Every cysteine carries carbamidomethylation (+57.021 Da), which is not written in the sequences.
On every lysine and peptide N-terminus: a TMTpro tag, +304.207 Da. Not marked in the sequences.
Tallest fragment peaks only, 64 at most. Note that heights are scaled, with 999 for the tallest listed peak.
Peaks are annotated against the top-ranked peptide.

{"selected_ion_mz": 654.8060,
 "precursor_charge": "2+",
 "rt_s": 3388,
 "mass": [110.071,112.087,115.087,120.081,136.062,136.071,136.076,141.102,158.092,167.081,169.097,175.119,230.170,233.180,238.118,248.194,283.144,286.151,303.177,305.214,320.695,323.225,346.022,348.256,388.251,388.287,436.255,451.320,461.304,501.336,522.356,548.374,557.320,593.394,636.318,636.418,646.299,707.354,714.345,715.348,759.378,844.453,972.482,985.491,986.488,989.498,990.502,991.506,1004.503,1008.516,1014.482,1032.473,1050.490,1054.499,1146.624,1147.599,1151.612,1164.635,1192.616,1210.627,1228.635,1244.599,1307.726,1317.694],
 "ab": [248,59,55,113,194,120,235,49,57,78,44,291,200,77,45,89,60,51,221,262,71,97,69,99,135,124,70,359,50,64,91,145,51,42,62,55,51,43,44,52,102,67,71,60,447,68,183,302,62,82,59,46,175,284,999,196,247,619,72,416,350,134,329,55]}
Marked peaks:
- y1, 175.12
- y2, 303.18
- y1-NH3, 158.09
- y2-NH3, 286.15
- y6-CH4SO, 759.38
- b2-H3PO4, 501.34
- parent-NH3 2+, 646.30
- R-NH3 immonium, 112.09
- whole tag, 305.21
Peptide call: T(ph)LMM(ox)EQR
Match probability: 45%
Close rivals: T(ph)LM(ox)MEQR (45%)
The peaks do not settle the modification site.

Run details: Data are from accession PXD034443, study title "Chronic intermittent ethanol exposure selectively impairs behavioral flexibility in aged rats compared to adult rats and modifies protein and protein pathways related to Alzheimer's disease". Species sampled: Rattus norvegicus. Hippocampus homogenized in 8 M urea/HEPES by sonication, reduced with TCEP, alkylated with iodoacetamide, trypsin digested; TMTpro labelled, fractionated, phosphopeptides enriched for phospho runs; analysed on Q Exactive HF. Sample details: material: hippocampus; time: aged (70 weeks old at start); extract: phosphopeptide enrichment; tmt mix: ethanol gavage and water gavage rats; fraction: 4. Protein digestion was performed with trypsin. For these measurements the instrument was Q Exactive HF.